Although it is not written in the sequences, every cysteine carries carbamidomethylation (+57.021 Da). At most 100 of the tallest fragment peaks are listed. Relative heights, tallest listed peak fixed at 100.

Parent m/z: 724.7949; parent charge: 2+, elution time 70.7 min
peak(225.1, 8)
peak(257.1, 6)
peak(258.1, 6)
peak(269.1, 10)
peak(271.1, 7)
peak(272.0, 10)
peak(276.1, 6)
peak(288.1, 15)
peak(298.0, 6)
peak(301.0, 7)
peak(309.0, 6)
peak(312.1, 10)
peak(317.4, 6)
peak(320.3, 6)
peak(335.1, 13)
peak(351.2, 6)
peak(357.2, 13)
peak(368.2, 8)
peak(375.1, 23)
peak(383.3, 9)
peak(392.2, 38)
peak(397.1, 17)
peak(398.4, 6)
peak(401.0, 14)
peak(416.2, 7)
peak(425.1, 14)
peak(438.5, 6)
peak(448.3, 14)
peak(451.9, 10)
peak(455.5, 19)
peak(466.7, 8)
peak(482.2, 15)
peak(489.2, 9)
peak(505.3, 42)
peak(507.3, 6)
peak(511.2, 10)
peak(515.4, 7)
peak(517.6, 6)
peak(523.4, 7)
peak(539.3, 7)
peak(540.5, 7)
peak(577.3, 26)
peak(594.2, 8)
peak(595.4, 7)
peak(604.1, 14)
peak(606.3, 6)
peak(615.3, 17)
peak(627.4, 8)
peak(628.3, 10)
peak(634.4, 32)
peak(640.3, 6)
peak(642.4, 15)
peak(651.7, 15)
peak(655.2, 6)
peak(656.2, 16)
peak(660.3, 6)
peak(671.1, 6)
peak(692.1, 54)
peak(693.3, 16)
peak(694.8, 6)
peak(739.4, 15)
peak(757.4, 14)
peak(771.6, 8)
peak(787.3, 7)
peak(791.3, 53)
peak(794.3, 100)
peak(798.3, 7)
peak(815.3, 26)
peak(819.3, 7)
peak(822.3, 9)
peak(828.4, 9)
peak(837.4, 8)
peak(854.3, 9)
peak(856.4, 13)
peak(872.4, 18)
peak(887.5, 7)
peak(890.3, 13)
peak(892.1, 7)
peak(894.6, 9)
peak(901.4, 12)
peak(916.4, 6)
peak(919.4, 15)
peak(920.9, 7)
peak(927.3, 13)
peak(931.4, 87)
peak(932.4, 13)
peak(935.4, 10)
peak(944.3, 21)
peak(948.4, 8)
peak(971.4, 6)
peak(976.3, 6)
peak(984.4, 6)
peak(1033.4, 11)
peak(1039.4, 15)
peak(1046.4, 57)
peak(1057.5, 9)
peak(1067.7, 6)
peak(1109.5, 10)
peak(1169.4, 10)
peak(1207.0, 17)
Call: [Acetyl]-SLCDHCEIGCR 99%
PTMs: acetylation on the N-terminus | Error: +7.6 ppm | Explained intensity: 36% | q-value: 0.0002 | Protein: fumarate hydratase (fh, A2CIN8) | Protein positions: 2-12 | Protein's organism: Leishmania donovani | Precursor neutral mass: 1447.575 Da | Order not fixed by the main ion series: L2-C3, C10-R11
Identified fragments: 335.1: y2; 392.2: y3; 505.3: y4; 634.4: y5; 794.3: y6; 931.4: y7; 1046.4: y8; 660.3: y10²⁺; 655.2: b5; 815.3: b6; 944.3: b7; 1057.5: b8; 225.1: b2-H2O; 1039.4: b8-H2O; 787.3: a6; 916.4: a7; 375.1: a3 or y3-NH3; 932.4: y7 isotope

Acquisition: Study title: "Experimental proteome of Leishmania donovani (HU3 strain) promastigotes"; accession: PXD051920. The sample analysed here came from Leishmania donovani. Protease for the digest: trypsin. Data were collected on LTQ Orbitrap Velos. Expect fragment mass errors of up to 0.5 m/z.